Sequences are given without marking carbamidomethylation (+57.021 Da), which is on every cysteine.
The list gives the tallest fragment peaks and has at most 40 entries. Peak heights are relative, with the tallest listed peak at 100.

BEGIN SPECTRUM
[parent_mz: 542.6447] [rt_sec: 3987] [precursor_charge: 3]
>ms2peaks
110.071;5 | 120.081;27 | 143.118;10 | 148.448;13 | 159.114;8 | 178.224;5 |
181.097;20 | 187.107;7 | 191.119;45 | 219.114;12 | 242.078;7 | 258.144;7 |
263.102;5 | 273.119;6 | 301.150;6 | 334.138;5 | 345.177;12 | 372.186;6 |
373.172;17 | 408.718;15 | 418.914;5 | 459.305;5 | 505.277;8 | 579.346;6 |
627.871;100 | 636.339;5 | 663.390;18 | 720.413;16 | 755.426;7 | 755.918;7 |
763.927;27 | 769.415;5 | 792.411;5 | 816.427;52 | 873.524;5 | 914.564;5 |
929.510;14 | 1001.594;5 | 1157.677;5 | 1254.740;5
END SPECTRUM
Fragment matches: y_5 505.28, y_8 +IRV 873.52, y_9 +Q 1001.59, y_11 +GV 1157.68, y_11++ 579.35, y_12 +P 1254.74, y_12++ 627.87, y_13++ +A 663.39, y_14++ +N 720.41, y_15++ +S 763.93, b_2 +VS 187.11, b_3 +N 301.15, b_4 +A 372.19, y_15-NH3++ 755.43, a_2 159.11, int. SNA 273.12, immonium F 120.08
Top hit: VSNAPGVQIRVPGFGK
Certainty: very strong, 99%
Elemental formula: C73H120N22O20; Calculated mass: 1624.9049 Da; Error: +4.5 ppm; Intensity explained: 48%; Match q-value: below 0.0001; Protein match: Phosphatidylcholine-sterol acyltransferase (Lcat, P16301); Location: 114-129; Precursor neutral mass: 1624.912 Da

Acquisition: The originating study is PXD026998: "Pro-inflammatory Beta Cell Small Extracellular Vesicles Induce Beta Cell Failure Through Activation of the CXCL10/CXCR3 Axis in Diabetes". Taxon: Mus musculus. Experimental condition: strain: MIN6; material: small extracellular vesicles from beta cells; treatment: pro-inflammatory cytokines. Protein cleavage by trypsin. Instrument = Orbitrap Fusion Lumos; fragmentation = HCD.